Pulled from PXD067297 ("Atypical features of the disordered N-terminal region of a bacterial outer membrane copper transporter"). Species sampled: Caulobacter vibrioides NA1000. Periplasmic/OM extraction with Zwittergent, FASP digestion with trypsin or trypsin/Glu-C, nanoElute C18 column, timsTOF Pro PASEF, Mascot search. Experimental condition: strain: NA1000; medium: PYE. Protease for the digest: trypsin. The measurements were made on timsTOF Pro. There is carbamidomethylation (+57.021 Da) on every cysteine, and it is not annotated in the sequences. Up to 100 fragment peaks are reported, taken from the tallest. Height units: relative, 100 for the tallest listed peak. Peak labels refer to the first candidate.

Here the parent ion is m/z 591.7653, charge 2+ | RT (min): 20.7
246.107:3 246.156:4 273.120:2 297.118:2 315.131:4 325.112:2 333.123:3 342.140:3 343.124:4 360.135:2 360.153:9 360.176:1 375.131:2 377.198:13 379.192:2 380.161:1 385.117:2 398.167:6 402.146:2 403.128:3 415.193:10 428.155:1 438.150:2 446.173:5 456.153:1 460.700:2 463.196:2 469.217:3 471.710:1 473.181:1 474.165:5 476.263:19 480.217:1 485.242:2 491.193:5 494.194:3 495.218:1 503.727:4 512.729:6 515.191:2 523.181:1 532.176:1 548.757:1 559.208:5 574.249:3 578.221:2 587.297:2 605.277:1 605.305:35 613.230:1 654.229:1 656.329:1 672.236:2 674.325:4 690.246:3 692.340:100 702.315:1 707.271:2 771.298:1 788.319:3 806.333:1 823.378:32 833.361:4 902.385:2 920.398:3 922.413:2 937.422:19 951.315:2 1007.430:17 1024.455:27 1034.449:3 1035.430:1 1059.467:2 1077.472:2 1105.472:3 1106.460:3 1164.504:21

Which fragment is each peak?
mz,ion
246.16,y2
377.20,y3
476.26,y4
605.31,y5
692.34,y6
823.38,y7
937.42,y8
469.22,y8^2
1024.46,y9
512.73,y9^2
246.11,b3
360.15,b4
491.19,b5
578.22,b6
707.27,b7
806.33,b8
360.18,y3-17
587.30,y5-18
674.33,y6-18
920.40,y8-17
460.70,y8-17^2
1007.43,y9-17
503.73,y9-18^2
1077.47,y10-18
342.14,b4-18
343.12,b4-17
473.18,b5-18
474.17,b5-17
690.25,b7-17
788.32,b8-18
463.20,a5
273.12,internal-ASN
333.12,internal-SNM

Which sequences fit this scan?
SASNMSEVMAR
Conf.: 0.99
Competing matches: nothing close

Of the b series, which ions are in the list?
b3, b4, b5, b6, b7 and b8.